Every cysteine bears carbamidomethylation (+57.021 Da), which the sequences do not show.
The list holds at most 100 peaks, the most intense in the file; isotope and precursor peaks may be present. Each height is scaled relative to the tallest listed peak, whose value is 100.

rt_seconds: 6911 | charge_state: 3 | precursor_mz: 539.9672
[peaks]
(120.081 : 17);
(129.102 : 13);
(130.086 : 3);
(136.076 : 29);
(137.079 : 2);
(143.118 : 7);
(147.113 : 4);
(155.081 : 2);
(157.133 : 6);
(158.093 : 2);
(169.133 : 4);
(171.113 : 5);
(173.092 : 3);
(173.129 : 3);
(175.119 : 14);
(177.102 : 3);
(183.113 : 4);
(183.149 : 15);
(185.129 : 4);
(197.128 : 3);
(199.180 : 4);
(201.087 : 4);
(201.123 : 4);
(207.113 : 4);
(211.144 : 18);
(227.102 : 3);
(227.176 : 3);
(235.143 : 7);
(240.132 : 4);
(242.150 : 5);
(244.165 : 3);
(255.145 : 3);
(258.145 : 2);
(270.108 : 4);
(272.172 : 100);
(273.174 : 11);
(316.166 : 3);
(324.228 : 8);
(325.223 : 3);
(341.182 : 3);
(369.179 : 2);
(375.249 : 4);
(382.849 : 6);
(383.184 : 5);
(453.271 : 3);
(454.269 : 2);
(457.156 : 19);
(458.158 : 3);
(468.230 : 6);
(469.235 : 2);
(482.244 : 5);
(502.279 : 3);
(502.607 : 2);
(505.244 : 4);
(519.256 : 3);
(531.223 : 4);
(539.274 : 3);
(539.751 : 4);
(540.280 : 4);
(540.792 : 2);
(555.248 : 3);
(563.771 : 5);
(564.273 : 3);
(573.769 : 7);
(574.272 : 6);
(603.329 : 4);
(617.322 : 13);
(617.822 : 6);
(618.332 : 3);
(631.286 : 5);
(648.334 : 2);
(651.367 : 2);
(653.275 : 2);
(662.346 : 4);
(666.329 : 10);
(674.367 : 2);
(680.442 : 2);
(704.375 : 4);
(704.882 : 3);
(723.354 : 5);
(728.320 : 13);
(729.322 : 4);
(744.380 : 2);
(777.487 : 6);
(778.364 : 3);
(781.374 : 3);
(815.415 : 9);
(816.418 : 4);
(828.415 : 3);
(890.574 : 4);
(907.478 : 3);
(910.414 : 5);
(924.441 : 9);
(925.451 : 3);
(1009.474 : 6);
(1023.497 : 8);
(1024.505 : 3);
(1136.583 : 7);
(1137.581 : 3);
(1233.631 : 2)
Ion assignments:
- y1, 175.119
- y2, 272.172
- y6, 728.320
- y8, 924.441
- y12++, 704.375
- b2, 211.144
- b3, 324.228
- b8, 890.574
- y1-NH3, 158.093
- y2-NH3, 255.145
- a2, 183.149
- internal-KPV, 325.223
- internal-PLIE, 453.271
- internal-EKPV, 454.269
- internal-PEDD, 457.156
- internal-PVPEDD, 653.275
- y2 13C, 273.174
- internal-PEDD 13C, 458.158
- y12++ 13C, 704.882
- y6 13C, 729.322
- y8 13C, 925.451
Proposed sequence: LPLIEKPVPEDDPR
Probability: 0.90
Monoisotopic mass: 1616.8774 Da
Mass error: +1.5 ppm
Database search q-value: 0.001

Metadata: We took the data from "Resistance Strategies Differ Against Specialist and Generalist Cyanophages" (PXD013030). Digestion enzyme: trypsin. Recorded with HCD fragmentation (instrument: Q Exactive).